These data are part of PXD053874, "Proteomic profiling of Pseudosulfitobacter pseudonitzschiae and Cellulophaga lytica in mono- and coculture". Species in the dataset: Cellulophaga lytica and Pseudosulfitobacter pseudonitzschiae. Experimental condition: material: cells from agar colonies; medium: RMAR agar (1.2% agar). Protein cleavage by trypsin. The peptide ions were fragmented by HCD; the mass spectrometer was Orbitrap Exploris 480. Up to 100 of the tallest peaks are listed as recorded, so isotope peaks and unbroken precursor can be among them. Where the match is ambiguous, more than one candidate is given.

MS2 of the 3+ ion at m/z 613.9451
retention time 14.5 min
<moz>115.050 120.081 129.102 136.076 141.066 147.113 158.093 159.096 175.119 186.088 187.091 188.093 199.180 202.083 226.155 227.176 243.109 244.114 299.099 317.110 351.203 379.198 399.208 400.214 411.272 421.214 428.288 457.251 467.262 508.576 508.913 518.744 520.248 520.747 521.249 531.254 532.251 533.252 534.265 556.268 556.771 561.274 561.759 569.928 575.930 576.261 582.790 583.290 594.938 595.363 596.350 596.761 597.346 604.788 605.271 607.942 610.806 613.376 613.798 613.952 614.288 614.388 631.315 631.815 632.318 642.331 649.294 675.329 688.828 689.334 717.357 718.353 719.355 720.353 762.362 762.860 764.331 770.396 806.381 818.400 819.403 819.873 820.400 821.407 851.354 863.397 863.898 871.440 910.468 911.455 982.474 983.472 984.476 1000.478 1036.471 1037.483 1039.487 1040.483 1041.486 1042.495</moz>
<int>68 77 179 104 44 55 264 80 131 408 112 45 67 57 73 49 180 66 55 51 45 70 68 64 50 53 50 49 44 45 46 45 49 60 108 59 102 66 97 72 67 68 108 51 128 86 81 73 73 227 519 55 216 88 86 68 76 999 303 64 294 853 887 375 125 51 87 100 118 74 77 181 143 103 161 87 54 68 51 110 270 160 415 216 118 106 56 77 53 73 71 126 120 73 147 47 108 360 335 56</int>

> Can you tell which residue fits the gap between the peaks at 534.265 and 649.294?
The match is aspartate (D): gap 115.029, residue mass 115.027.

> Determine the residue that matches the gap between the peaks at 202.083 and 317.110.
gap=115.027; residue=aspartate (D); residue mass=115.027

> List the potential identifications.
GGSDFDPKGKSDDEVMR
Chance of being right: 99%
Runners-up: none

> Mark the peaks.
115.050 b2; 120.081 Imm-F; 158.093 y1-17; 159.096 y1-17 M+1; 175.119 y1; 202.083 b3; 299.099 b4-18; 317.110 b4; 411.272 internal PKGK; 518.744 y9^2; 534.265 y4; 575.930 y15^3; 576.261 y15^3 M+1; 582.790 y10^2; 583.290 y10^2 M+1; 594.938 y16^3; 607.942 precursor-18^3; 631.315 y11^2; 631.815 y11^2 M+1; 632.318 y11^2 M+2; 649.294 y5; 688.828 y12^2; 689.334 y12^2 M+1; 762.362 y13^2; 762.860 y13^2 M+1; 764.331 y6; 819.873 y14^2; 851.354 y7; 863.397 y15^2; 863.898 y15^2 M+1; 1036.471 y9; 1037.483 y9 M+1